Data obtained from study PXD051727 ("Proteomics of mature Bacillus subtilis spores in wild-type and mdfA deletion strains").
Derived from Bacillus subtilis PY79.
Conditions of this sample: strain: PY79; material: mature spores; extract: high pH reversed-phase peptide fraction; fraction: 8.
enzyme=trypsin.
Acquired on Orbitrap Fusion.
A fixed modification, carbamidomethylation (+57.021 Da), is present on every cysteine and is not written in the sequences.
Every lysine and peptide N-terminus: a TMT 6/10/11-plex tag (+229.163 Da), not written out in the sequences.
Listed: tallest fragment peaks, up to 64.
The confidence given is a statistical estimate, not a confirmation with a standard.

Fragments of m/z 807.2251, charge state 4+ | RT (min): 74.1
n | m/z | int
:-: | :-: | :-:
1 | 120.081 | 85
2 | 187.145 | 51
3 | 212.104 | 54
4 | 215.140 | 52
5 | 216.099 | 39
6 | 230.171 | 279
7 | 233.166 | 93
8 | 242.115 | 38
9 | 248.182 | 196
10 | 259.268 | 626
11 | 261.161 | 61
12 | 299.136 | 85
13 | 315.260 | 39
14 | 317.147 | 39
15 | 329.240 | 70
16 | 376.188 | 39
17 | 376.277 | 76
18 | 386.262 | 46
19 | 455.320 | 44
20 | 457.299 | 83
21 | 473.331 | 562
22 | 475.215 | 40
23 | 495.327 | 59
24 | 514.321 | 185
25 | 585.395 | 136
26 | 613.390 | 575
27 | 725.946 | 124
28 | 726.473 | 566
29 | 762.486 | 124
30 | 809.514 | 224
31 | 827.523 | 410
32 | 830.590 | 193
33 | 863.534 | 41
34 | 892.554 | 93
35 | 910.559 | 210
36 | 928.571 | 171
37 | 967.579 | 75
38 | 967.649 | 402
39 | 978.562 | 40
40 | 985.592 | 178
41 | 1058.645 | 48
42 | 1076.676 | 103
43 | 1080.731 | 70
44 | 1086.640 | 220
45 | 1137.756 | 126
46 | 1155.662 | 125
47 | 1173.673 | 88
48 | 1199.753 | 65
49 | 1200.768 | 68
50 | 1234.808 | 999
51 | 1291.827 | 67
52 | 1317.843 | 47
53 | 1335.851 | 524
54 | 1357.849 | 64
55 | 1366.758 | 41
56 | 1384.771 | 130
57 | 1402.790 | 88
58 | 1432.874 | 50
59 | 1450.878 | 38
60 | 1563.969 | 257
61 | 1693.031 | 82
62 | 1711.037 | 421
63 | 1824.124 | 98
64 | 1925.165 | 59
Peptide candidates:
1. VQGVLTTGTSQTIFIDTPGIHKPK, probability 99%
Monoisotopic mass: 3224.8741 Da | Matched intensity: 84% | Backbone bonds with an ion: 23 of 23 | From protein: GTPase Era (era, P42182)
Fragment matches: 120.081 -> imm(F), 187.145 -> int(LT-CO), 215.140 -> int(LT), 216.099 -> int(SQ), 230.171 -> cleaved tag, 233.166 -> int(IF-CO), 261.161 -> int(IF), 299.136 -> int(TSQ-H2O), 317.147 -> int(TSQ), 329.240 -> b1, 376.188 -> int(FID), 376.277 -> y1, 455.320 -> y2-H2O, 457.299 -> b2, 473.331 -> y2, 495.327 -> int(HK), 514.321 -> b3, 585.395 -> a4, 613.390 -> b4, 725.946 -> y9^2, 726.473 -> b5, 762.486 -> int(PGIHK), 809.514 -> b6-H2O, 827.523 -> b6, 830.590 -> y3, 910.559 -> b7-H2O, 928.571 -> b7, 967.579 -> b8-H2O, 967.649 -> y4, 985.592 -> b8, 1058.645 -> a9, 1080.731 -> y5, 1086.640 -> b9, 1137.756 -> y6, 1155.662 -> b10-H2O, 1173.673 -> b10, 1234.808 -> y7, 1317.843 -> y8-H2O, 1335.851 -> y8, 1384.771 -> b12-H2O, 1402.790 -> b12, 1432.874 -> y9-H2O, 1450.878 -> y9, 1563.969 -> y10, 1693.031 -> y11-H2O, 1711.037 -> y11, 1824.124 -> y12, 1925.165 -> y13